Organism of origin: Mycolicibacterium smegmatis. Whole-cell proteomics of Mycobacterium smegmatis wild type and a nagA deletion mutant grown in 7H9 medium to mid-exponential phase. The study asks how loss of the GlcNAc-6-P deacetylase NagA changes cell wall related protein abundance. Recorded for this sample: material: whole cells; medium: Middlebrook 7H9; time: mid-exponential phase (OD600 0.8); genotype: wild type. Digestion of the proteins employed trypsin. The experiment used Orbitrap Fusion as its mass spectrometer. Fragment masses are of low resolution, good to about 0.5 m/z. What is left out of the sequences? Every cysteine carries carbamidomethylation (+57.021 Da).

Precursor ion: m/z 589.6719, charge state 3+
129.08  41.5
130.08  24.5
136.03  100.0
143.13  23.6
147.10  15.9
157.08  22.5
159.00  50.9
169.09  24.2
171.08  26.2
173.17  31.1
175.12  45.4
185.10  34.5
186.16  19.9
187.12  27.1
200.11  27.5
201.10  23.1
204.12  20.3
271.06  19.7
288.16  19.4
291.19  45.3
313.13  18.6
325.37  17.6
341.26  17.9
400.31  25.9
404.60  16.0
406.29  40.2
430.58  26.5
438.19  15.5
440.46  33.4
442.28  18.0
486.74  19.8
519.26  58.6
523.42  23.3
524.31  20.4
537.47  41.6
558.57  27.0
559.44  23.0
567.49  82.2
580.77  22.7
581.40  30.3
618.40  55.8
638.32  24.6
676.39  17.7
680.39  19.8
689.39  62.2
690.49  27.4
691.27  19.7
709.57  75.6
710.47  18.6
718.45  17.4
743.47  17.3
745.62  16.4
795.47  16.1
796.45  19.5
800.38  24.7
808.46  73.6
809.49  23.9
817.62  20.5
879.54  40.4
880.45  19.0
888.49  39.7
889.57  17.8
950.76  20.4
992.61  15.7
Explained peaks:
147.10	y1+
204.12	y2+
291.19	y3+
406.29	y4+
519.26	y5+
618.40	y6+
689.39	y7+
888.49	y9+
325.37	b3+
567.49	b5+
638.32	b6+
709.57	b7+
808.46	b8+
879.54	b9+
440.46	b9++
129.08	y1-H2O+
187.12	y2-NH3+
690.49	y7+ isotope
710.47	b7+ isotope
809.49	b8+ isotope
880.45	b9+ isotope
889.57	y9+ isotope
Match: KPVLEAAVAAQAVLDSGK
Match confidence: firm
Modified residues: none
Calculated mass: 1765.9938 Da
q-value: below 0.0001
Protein: Ribosome-binding ATPase YchF (ychF, A0R2T0)
Protein positions: 158-175
Protein's organism: Mycolicibacterium smegmatis
Precursor neutral mass: 1765.994 Da
Residues whose order the peaks leave open: K1-V3, L4-E5, A10-Q11